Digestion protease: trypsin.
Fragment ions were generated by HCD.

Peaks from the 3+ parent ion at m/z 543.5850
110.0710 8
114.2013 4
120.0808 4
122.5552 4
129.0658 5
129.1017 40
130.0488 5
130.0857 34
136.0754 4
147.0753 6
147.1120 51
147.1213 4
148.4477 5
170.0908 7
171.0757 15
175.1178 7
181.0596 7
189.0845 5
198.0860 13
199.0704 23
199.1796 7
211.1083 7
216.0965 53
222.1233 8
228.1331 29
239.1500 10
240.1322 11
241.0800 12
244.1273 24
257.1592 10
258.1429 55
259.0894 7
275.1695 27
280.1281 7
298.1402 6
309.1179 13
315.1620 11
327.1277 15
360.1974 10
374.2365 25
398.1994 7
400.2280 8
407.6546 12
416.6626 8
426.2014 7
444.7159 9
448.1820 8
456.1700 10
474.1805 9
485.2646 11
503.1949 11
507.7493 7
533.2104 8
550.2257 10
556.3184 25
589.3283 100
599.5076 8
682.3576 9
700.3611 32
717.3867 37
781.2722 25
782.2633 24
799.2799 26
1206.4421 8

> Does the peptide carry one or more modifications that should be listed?
Yes, it bears cyclisation to pyroglutamate on the N-terminus.

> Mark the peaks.
129.1017: y1-18, 130.0857: y1-17, 147.1120: y1, 171.0757: a2, 181.0596: b2-18, 198.0860: int. QS-18, 199.0704: b2, 216.0965: int. QS, 228.1331: int. NL, 241.0800: int. EE-18, 257.1592: y2-18, 258.1429: y2-17, 259.0894: int. EE, 275.1695: y2, 315.1620: int. SQV, 374.2365: y3, 485.2646: y4-17, 589.3283: y5, 700.3611: y6-17, 717.3867: y6, 781.2722: b7-18, 799.2799: b7

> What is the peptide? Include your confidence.
[Gln->pyro-Glu]-QSEENNNLQSQVQK (confidence 0.99)